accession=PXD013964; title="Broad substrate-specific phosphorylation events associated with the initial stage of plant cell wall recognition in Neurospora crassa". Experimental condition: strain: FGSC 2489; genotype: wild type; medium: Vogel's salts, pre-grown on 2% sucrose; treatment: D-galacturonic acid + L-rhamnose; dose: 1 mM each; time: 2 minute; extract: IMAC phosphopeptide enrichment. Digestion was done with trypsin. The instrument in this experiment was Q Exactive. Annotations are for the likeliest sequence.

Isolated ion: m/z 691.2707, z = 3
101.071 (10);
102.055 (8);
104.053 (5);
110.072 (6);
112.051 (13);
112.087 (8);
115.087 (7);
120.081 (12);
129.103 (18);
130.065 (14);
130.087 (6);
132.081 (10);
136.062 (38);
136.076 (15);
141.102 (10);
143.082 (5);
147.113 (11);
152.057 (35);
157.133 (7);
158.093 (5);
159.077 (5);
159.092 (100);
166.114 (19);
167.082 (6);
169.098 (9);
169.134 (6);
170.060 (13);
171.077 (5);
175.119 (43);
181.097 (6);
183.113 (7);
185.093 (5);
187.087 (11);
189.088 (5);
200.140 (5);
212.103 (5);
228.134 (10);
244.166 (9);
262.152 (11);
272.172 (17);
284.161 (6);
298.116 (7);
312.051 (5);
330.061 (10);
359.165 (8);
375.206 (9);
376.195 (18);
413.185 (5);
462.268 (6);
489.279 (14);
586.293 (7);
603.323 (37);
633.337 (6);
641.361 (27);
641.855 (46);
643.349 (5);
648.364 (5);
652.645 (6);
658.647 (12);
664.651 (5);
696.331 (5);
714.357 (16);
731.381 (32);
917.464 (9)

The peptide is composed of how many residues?
The peptide has 17 residues.

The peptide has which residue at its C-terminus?
Arginine, i.e. R.

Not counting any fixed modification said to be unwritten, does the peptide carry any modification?
Yes, report phosphorylation on S4.

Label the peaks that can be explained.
{"imm(W)": 159.092, "y1": 175.119, "y5": 603.323, "y6": 731.381, "y3": 376.195, "y6-NH3": 714.357, "y4": 489.279, "y2": 262.152, "imm(Q)": 101.071, "b2": 228.134, "y7": 917.464, "imm(R-NH3)": 112.087, "y3-NH3": 359.165, "y5-NH3": 586.293, "a2": 200.140, "y1-NH3": 158.093}

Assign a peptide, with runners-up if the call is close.
LNDS(ph)NDDDDAWQNINSR (0.99)

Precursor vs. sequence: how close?
The calculated m/z comes out at 691.2711, for an error of -0.7 ppm.

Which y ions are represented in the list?
y1, y2, y3, y4, y5, y6 and y7.

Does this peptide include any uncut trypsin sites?
No missed cleavages.